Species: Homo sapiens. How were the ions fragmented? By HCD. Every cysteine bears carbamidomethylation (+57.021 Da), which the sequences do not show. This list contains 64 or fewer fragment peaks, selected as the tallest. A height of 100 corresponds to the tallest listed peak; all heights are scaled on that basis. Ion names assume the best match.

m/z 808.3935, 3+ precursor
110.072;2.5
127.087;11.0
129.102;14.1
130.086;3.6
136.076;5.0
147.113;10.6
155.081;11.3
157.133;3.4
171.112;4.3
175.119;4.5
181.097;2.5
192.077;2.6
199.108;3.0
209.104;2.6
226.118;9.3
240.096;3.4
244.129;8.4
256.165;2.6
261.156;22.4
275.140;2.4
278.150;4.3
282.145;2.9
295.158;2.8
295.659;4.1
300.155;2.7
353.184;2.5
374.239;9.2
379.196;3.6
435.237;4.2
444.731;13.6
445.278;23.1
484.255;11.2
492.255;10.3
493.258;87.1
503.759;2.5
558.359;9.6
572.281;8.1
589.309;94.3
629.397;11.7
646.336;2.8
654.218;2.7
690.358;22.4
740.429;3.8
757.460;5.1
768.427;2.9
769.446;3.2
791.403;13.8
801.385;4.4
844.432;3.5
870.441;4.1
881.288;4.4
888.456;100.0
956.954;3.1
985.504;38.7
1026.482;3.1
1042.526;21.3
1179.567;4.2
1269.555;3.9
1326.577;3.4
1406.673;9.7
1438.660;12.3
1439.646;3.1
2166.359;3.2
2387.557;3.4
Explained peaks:
m/z 175.119: y1 +R
m/z 435.237: y3 +PY
m/z 492.255: y4 +G
m/z 589.309: y5 +P
m/z 295.158: y5++
m/z 690.358: y6 +T
m/z 791.403: y7 +T
m/z 888.456: y8 +P
m/z 444.731: y8++
m/z 985.504: y9 +P
m/z 493.258: y9++
m/z 1042.526: y10 +G
m/z 1438.660: b12
m/z 572.281: y5-NH3
m/z 870.441: y8-H2O
m/z 484.255: y9-H2O++
m/z 127.087: int(GP-CO)
m/z 155.081: int(GP)
m/z 171.112: int(LG)
m/z 181.097: int(PT-H2O)
m/z 199.108: int(PT)
m/z 282.145: int(PTT-H2O)
m/z 300.155: int(PTT)
m/z 353.184: int(GPPT)
m/z 136.076: Imm-Y
Call: [+42.0106]-AQAPCPRERCLGPPTTPGPYR
Estimated confidence: good
Modified residues: acetylation on the N-terminus | Chemical formula: C103H163N33O31S2 | Calculated monoisotopic mass: 2422.1634 Da | Mass error: -2.0 ppm | Backbone bonds with an ion: 9 of 20 | Source protein: DNA-3-methyladenine glycosylase (MPG, P29372) | Measured neutral mass: 2422.159 Da | Stretches of unproven order: A1-L11, P19-Y20